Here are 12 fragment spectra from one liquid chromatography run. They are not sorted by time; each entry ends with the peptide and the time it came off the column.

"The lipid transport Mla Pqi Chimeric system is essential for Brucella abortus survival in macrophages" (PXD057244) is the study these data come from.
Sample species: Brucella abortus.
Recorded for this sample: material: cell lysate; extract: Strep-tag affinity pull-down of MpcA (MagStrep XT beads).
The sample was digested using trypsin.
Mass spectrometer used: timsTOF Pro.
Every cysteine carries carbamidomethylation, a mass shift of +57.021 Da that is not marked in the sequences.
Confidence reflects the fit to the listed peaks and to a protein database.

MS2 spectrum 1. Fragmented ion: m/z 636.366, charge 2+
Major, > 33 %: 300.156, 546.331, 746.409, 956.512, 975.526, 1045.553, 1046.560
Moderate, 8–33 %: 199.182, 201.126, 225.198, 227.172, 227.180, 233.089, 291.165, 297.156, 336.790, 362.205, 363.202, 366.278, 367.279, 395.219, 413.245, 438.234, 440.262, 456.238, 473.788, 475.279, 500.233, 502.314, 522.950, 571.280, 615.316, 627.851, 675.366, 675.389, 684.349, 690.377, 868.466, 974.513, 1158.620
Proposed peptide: LLADLAEAIASGK (prob. 0.99)
Fragment annotation: 291.165 -> y3, 362.205 -> y4, 475.279 -> y5, 546.331 -> y6, 675.366 -> y7, 746.409 -> y8, 974.513 -> y10, 1045.553 -> y11, 1158.620 -> y12, 227.172 -> b2, 413.245 -> b4, 956.512 -> y10-H2O, 199.182 -> a2, 627.851 -> precursor-NH3++, 300.156 -> int(LAD), 1046.560 -> y11 isotope
tR = 43.2 min

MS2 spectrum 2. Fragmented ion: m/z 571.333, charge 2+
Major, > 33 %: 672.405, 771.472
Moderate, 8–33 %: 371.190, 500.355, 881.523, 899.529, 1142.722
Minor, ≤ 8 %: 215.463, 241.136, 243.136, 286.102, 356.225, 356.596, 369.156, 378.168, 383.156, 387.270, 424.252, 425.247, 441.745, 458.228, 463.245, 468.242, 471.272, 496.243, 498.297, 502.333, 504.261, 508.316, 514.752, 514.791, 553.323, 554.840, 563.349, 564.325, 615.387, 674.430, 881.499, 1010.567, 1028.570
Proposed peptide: LEQVGDIIVR (prob. 0.99)
Fragment annotation: 387.270 -> y3, 500.355 -> y4, 615.387 -> y5, 672.405 -> y6, 771.472 -> y7, 899.529 -> y8, 1028.570 -> y9, 514.791 -> y9++, 243.136 -> b2, 371.190 -> b3, 881.523 -> y8-H2O, 1010.567 -> y9-H2O
tR = 33.7 min

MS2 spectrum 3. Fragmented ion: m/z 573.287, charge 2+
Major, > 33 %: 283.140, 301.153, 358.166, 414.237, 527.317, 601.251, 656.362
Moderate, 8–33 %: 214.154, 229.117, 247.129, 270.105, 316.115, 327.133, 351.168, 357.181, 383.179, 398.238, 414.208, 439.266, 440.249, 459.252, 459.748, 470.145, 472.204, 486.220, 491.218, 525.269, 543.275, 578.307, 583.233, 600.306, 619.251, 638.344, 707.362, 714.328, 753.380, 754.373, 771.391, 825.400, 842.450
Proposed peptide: ATQILEDAGDL (prob. 0.99)
Fragment annotation: 247.129 -> y2, 619.251 -> y6, 301.153 -> b3, 414.237 -> b4, 527.317 -> b5, 656.362 -> b6, 771.391 -> b7, 229.117 -> y2-H2O, 357.181 -> y4-H2O, 472.204 -> y5-H2O, 601.251 -> y6-H2O, 714.328 -> y7-H2O, 283.140 -> b3-H2O, 638.344 -> b6-H2O, 753.380 -> b7-H2O, 754.373 -> b7-NH3, 825.400 -> b8-NH3, 316.115 -> int(EDA)
tR = 38.3 min

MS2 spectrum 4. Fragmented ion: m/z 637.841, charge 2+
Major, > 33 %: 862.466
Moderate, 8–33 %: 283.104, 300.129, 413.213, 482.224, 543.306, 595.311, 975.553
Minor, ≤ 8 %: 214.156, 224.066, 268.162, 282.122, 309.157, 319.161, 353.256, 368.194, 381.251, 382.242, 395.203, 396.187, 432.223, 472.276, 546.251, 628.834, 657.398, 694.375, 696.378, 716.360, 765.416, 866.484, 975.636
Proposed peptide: NGQIPAVIYGDK (prob. 0.99)
Fragment annotation: 319.161 -> y3, 482.224 -> y4, 595.311 -> y5, 694.375 -> y6, 765.416 -> y7, 862.466 -> y8, 975.553 -> y9, 300.129 -> b3, 413.213 -> b4, 543.306 -> y10-H2O++, 282.122 -> b3-H2O, 283.104 -> b3-NH3, 395.203 -> b4-H2O, 396.187 -> b4-NH3, 628.834 -> precursor-H2O++, 381.251 -> int(IPAV)
tR = 30.7 min

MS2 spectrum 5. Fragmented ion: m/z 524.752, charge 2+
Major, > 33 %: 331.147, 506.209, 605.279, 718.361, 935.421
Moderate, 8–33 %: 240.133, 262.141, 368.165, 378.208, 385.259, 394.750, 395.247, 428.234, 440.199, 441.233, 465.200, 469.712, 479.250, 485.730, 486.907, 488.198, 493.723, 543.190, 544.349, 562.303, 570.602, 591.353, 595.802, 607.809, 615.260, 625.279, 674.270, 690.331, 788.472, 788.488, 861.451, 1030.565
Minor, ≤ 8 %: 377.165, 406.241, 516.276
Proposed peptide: LGCLVEDDK (prob. 0.99)
Fragment annotation: 262.141 -> y2, 377.165 -> y3, 506.209 -> y4, 605.279 -> y5, 718.361 -> y6, 935.421 -> y8, 331.147 -> b3, 488.198 -> y4-H2O
tR = 19.8 min

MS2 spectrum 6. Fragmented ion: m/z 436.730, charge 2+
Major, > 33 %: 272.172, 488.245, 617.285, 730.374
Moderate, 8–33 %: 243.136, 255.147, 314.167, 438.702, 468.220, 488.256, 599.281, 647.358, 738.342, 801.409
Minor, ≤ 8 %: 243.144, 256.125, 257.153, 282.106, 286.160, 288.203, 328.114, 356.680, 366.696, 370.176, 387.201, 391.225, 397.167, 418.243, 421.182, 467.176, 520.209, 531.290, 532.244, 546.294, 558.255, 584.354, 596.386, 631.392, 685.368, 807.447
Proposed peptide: AALETDPR (prob. 0.99)
Fragment annotation: 272.172 -> y2, 387.201 -> y3, 488.245 -> y4, 617.285 -> y5, 730.374 -> y6, 801.409 -> y7, 255.147 -> y2-NH3, 370.176 -> y3-NH3, 599.281 -> y5-H2O, 356.680 -> y6-H2O++
tR = 12.2 min

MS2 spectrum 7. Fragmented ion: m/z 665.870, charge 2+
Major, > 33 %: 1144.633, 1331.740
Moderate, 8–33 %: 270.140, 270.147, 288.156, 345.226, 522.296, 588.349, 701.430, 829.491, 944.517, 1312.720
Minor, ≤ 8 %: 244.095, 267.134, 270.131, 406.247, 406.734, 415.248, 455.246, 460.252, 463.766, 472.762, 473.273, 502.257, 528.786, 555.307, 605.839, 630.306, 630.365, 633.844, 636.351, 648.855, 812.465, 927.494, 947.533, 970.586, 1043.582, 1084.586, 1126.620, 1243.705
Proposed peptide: SVTVDQIKDVAR (prob. 0.99)
Fragment annotation: 345.226 -> y3, 460.252 -> y4, 588.349 -> y5, 701.430 -> y6, 829.491 -> y7, 415.248 -> y7++, 944.517 -> y8, 472.762 -> y8++, 1043.582 -> y9, 522.296 -> y9++, 1144.633 -> y10, 1243.705 -> y11, 288.156 -> b3, 630.306 -> b6, 812.465 -> y7-NH3, 406.247 -> y7-H2O++, 406.734 -> y7-NH3++, 927.494 -> y8-NH3, 1126.620 -> y10-H2O, 270.147 -> b3-H2O, 244.095 -> int(DQ)
tR = 24.7 min

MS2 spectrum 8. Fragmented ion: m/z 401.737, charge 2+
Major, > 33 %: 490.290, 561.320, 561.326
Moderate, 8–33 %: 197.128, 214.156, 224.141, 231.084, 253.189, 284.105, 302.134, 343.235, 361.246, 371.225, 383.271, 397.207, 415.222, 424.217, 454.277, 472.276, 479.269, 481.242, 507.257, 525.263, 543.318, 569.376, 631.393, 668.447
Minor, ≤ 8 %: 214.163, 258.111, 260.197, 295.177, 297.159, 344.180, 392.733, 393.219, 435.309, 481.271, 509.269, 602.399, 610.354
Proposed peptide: QIAETLK (prob. 0.99)
Fragment annotation: 260.197 -> y2, 361.246 -> y3, 490.290 -> y4, 561.326 -> y5, 343.235 -> y3-H2O, 472.276 -> y4-H2O, 543.318 -> y5-H2O, 224.141 -> b2-H2O, 295.177 -> b3-H2O, 424.217 -> b4-H2O, 525.263 -> b5-H2O, 214.156 -> a2, 392.733 -> precursor-H2O++, 393.219 -> precursor-NH3++, 302.134 -> int(AET), 344.180 -> int(ETL)
tR = 15.2 min

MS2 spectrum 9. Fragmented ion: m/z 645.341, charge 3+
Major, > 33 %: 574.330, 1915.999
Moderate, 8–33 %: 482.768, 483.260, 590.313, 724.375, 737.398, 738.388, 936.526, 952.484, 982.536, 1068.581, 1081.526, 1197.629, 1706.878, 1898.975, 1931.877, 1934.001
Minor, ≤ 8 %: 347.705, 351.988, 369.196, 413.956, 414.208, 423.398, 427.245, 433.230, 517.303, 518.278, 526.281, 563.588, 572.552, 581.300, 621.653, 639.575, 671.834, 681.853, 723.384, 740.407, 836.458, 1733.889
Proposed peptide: QVVREQIESQYGQITR (prob. 0.99)
Fragment annotation: 517.303 -> y4, 574.330 -> y5, 737.398 -> y6, 369.196 -> y6++, 433.230 -> y7++, 952.484 -> y8, 1081.526 -> y9, 1706.878 -> y14, 740.407 -> b6, 427.245 -> b7++, 982.536 -> b8, 1197.629 -> b10, 723.384 -> b6-NH3, 836.458 -> b7-NH3, 482.768 -> b8-H2O++, 483.260 -> b8-NH3++, 526.281 -> b9-H2O++, 590.313 -> b10-H2O++, 671.834 -> b11-H2O++, 1934.001 -> precursor, 414.208 -> int(REQ)
tR = 24.7 min

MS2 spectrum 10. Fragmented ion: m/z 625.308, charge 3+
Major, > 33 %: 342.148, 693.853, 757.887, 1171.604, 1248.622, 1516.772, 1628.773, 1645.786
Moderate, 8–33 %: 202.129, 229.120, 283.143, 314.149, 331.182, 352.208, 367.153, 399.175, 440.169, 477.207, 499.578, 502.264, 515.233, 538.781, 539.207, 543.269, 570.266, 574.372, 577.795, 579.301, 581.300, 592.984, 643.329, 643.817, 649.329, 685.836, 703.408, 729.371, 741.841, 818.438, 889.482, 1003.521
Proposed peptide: EVMGATNPANADEGTIRK (prob. 0.99)
Fragment annotation: 574.372 -> y5, 703.408 -> y6, 352.208 -> y6++, 818.438 -> y7, 889.482 -> y8, 1003.521 -> y9, 502.264 -> y9++, 1171.604 -> y11, 643.329 -> y12++, 693.853 -> y13++, 729.371 -> y14++, 757.887 -> y15++, 1645.786 -> y16, 229.120 -> b2, 577.795 -> y11-NH3++, 1628.773 -> y16-NH3, 342.148 -> b3-H2O, 399.175 -> b4-H2O
tR = 18.5 min

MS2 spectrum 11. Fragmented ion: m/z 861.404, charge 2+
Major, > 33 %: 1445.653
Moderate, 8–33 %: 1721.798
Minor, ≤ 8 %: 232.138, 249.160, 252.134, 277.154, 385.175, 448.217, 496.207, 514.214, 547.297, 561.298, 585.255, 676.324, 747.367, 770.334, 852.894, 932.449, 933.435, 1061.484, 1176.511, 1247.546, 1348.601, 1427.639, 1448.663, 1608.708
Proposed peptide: LYPTADEANADLESGR (prob. 0.99)
Fragment annotation: 232.138 -> y2, 448.217 -> y4, 561.298 -> y5, 676.324 -> y6, 747.367 -> y7, 932.449 -> y9, 1061.484 -> y10, 1176.511 -> y11, 1247.546 -> y12, 1348.601 -> y13, 1445.653 -> y14, 1608.708 -> y15, 277.154 -> b2, 1427.639 -> y14-H2O, 249.160 -> a2, 852.894 -> precursor-NH3++, 1721.798 -> precursor, 514.214 -> int(PTADE), 585.255 -> int(PTADEA)
tR = 26.0 min

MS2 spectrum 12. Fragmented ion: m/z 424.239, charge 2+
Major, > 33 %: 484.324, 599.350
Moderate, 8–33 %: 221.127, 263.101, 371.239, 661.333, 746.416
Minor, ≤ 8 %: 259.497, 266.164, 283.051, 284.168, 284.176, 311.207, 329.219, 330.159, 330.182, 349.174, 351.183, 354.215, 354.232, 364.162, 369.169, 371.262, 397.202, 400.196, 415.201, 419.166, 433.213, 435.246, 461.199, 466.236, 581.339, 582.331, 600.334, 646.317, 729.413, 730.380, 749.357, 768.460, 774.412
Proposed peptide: TFDLPVR (prob. 0.99)
Fragment annotation: 371.239 -> y3, 484.324 -> y4, 599.350 -> y5, 746.416 -> y6, 354.215 -> y3-NH3, 581.339 -> y5-H2O, 582.331 -> y5-NH3, 221.127 -> a2, 263.101 -> int(FD)
tR = 32.5 min